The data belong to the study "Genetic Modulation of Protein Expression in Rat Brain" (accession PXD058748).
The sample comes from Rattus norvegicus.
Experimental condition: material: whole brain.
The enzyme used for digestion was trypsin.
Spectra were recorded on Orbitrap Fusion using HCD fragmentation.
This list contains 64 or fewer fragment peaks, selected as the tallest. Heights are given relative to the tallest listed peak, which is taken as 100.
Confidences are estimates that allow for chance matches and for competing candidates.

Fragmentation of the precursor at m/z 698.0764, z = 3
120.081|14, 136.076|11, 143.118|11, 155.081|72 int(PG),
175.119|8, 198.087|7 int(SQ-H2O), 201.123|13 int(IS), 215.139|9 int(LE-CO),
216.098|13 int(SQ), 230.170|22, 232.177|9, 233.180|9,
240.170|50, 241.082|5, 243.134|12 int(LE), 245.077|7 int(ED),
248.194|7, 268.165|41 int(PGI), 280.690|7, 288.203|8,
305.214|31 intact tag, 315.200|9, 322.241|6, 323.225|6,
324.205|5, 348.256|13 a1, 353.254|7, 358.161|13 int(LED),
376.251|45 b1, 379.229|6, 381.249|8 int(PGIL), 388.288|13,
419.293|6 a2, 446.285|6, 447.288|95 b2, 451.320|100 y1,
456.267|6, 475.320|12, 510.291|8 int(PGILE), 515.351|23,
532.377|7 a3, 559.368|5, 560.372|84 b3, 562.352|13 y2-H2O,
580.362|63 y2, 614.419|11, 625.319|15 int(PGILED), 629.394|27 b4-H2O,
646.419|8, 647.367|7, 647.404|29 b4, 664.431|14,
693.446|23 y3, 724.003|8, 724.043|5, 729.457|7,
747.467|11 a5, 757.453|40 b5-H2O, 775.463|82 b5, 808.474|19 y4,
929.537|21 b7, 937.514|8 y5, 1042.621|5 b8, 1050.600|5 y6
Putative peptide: (tmtpro)-AAISQPGILEDLEK(tmtpro) (99%)
Chemical formula: C81[13C]14H160N18[15N]4O29
Monoisotopic mass: 2091.2073 Da
Precursor mass error: +0.1 ppm
Bond coverage: 12 of 13
Residues whose order the peaks leave open: P6-G7